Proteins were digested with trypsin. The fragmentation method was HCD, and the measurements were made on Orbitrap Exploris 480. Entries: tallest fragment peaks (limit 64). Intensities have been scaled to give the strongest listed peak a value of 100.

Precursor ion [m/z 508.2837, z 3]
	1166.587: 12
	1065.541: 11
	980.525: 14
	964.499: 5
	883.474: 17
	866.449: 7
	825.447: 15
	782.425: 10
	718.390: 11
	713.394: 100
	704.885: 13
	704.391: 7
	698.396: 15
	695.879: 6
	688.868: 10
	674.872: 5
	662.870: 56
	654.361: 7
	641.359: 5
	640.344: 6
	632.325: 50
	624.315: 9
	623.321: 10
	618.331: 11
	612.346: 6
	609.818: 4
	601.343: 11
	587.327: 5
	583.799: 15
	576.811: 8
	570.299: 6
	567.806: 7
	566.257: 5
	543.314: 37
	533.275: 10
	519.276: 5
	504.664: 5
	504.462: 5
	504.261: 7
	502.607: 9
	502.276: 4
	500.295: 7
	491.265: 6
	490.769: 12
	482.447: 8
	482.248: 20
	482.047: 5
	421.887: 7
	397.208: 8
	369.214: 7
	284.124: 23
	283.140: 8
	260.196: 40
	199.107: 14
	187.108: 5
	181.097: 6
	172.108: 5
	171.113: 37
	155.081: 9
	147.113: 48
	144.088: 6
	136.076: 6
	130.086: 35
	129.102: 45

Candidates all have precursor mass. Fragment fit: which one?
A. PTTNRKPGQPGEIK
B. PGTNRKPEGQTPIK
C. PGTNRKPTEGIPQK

Final answer: A, PTTNRKPGQPGEIK.

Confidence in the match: 99%
Peak assignments: 147.113 y1; 260.196 y2; 543.314 y5; 825.447 y8; 612.346 y11(2+); 662.870 y12(2+); 713.394 y13(2+); 199.107 b2; 570.299 b5; 698.396 b6; 980.525 b9; 490.769 b9(2+); 567.806 b11(2+); 632.325 b12(2+); 688.868 b13(2+); 129.102 y1-H2O; 130.086 y1-NH3; 654.361 y12-NH3(2+); 704.391 y13-H2O(2+); 704.885 y13-NH3(2+); 181.097 b2-H2O; 623.321 b12-H2O(2+); 171.113 a2; 502.276 precursor-H2O(3+); 502.607 precursor-NH3(3+); 155.081 int PG; 283.140 int PGQ; 284.124 int PGE; 397.208 int PGEI; 500.295 int TNRK; 566.257 int PGQPGE